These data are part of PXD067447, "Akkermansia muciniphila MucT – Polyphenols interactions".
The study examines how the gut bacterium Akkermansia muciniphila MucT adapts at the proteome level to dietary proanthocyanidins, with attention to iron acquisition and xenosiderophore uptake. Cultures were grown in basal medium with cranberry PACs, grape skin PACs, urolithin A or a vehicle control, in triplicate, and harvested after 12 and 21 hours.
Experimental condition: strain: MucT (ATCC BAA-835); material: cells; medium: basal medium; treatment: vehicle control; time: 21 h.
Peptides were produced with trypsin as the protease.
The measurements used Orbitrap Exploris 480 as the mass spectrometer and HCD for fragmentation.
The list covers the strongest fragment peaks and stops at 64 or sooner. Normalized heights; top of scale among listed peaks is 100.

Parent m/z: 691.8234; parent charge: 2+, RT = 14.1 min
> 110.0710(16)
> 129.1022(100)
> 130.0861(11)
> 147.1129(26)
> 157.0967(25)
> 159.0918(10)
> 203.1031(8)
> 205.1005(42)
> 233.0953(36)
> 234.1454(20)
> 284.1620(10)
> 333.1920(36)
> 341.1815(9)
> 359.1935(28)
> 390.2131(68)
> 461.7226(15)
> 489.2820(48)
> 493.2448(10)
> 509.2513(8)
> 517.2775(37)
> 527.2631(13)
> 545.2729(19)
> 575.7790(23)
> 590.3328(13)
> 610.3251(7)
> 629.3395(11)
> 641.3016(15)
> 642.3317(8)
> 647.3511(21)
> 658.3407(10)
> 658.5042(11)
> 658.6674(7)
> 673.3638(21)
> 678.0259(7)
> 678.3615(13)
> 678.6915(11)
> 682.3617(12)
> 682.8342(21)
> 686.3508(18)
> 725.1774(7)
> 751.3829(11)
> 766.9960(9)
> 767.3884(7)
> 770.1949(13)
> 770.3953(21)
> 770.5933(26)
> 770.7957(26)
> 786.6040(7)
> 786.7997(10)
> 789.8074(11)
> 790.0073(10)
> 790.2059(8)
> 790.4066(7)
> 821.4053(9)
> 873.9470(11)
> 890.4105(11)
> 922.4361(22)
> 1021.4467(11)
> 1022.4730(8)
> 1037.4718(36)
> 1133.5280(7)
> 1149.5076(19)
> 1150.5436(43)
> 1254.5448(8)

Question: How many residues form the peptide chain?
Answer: A total of 12 residues.

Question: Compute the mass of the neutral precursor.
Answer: The expression (m/z − 1.00728) × 2 evaluates to 1381.632 Da.

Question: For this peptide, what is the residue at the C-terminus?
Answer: K (lysine).

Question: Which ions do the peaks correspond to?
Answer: y1 +K = 147.1129; y2 +S = 234.1454; y4 +MQ = 493.2448; y7 +GRD = 821.4053; y8 +T = 922.4361; y8^2+ = 461.7226; y9 +D = 1037.4718; y10 +L = 1150.5436; y10^2+ = 575.7790; y11^2+ +M = 641.3016; b2 +TM = 233.0953; b8 = 890.4105; b9 +M = 1021.4467; b10 +Q = 1149.5076; y1-18 = 129.1022; y1-17 = 130.0861; y10-17 = 1133.5280; a2 = 205.1005

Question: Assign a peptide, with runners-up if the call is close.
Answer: TMLDTGRDMQSK
Assignment confidence: 99%

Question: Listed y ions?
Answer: y1, y2, y4, y7, y8, y9, y10 and y11.